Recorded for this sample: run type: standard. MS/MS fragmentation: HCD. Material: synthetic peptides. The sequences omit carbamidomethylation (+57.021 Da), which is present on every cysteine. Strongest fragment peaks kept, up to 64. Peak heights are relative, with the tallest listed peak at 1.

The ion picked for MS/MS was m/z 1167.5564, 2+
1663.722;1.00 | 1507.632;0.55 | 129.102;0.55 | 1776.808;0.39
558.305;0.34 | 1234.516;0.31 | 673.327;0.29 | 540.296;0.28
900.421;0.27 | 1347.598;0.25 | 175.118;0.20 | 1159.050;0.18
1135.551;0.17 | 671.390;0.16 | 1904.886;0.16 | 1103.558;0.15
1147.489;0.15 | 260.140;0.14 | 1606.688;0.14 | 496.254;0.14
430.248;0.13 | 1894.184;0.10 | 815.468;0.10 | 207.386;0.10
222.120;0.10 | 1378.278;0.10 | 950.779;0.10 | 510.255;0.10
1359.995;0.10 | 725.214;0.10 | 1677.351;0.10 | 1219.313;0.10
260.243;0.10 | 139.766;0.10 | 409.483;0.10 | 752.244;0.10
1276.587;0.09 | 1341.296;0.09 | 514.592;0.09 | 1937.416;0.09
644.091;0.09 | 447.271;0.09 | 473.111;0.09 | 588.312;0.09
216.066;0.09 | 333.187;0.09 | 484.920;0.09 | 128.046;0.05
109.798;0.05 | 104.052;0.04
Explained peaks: 104.052 -> immonium M, 175.118 -> y1, 260.140 -> MK internal, 333.187 -> y3, 430.248 -> b4, 496.254 -> y4, 540.296 -> b5-H2O, 558.305 -> b5, 671.390 -> b6, 900.421 -> y8, 1147.489 -> y10, 1159.050 -> precursor-NH3^2+, 1234.516 -> y11, 1347.598 -> y12, 1507.632 -> y13, 1606.688 -> y14, 1663.722 -> y15, 1776.808 -> y16, 1904.886 -> y17
Putative peptide: IGMKQIGVCLSSCPSGYYGTR
ID confidence: 99%
Alternatives: none in contention
Formula: C99H160N28O31S3
Intensity explained: 57%
Backbone bonds with an ion: 12 of 20
Neutral mass: 2333.098 Da
Order taken from the database: I1-K4, S12-C13, P14-Y17, G19-T20